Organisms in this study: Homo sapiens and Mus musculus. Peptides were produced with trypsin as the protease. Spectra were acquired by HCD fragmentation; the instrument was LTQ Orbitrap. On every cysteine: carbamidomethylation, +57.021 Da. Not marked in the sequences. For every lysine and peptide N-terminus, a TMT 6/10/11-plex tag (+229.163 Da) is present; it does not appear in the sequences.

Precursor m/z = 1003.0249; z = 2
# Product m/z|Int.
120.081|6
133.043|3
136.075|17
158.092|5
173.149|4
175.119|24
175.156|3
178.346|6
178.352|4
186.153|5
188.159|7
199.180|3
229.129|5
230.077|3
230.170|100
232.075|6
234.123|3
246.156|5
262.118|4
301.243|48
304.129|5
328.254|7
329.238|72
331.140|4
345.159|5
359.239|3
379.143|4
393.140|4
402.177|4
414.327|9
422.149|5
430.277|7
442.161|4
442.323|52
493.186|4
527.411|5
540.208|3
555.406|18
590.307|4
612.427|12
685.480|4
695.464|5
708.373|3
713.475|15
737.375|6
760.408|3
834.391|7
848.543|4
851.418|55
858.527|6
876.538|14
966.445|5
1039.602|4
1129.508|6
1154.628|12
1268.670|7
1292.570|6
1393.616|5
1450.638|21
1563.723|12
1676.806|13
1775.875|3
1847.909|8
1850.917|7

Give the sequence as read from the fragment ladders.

The neutral mass of the precursor (m/z 1003.0249, 2+) is 2004.035 Da.

y ions, from the C-terminus, starting at water plus a proton (19.018):
y1 175.119: +156.101 = R
y2 246.156: +71.037 = A
y3 359.239: +113.083 = L/I
y4 430.277: +71.038 = A
y5 590.307: +160.030 = C(+57.02)
y6 737.375: +147.068 = F
y7 851.418: +114.043 = N
y8 966.445: +115.027 = D
y9 1129.508: +163.063 = Y
y10 1292.570: +163.062 = Y
y11 1393.616: +101.046 = T
y12 1450.638: +57.022 = G
y13 1563.723: +113.085 = L/I
y14 1676.806: +113.083 = L/I
Interval from the last y ion to the full peptide (MH+): 328.24 = V with the terminal +229.16

From a start of one proton (1.007), the b ions read from the N-terminal end:
b1 329.238: +328.231 = V with the terminal +229.16
b2 442.323: +113.085 = L/I
b3 555.406: +113.083 = L/I
b4 612.427: +57.021 = G
b5 713.475: +101.048 = T
b6 876.538: +163.063 = Y
b7 1039.602: +163.064 = Y
b8 1154.628: +115.026 = D
b9 1268.670: +114.042 = N

Match = VLIGTYYDNFCAIAR, mass (calc.) = 2004.034 Da. Note that the steps do not separate L from I.

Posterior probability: 99%
Labelled peaks: 175.119 (y1), 246.156 (y2), 359.239 (y3), 430.277 (y4), 590.307 (y5), 737.375 (y6), 851.418 (y7), 966.445 (y8), 1129.508 (y9), 1292.570 (y10), 1393.616 (y11), 1450.638 (y12), 1563.723 (y13), 1676.806 (y14), 329.238 (b1), 442.323 (b2), 555.406 (b3), 612.427 (b4), 713.475 (b5), 876.538 (b6), 1039.602 (b7), 1154.628 (b8), 1268.670 (b9), 158.092 (y1-NH3), 229.129 (y2-NH3), 834.391 (y7-NH3), 695.464 (b5-H2O), 858.527 (b6-H2O), 301.243 (a1), 414.327 (a2), 527.411 (a3), 685.480 (a5), 848.543 (a6), 230.077 (internal-DN), 232.075 (internal-CA), 234.123 (internal-NF-CO), 262.118 (internal-NF), 345.159 (internal-CAI), 379.143 (internal-FCA), 393.140 (internal-YDN), 422.149 (internal-NFC), 442.161 (internal-YYD), 493.186 (internal-NFCA), 540.208 (internal-YDNF), 120.081 (imm. F), 133.043 (imm. C(cam)), 136.075 (imm. Y), 230.170 (cleaved tag)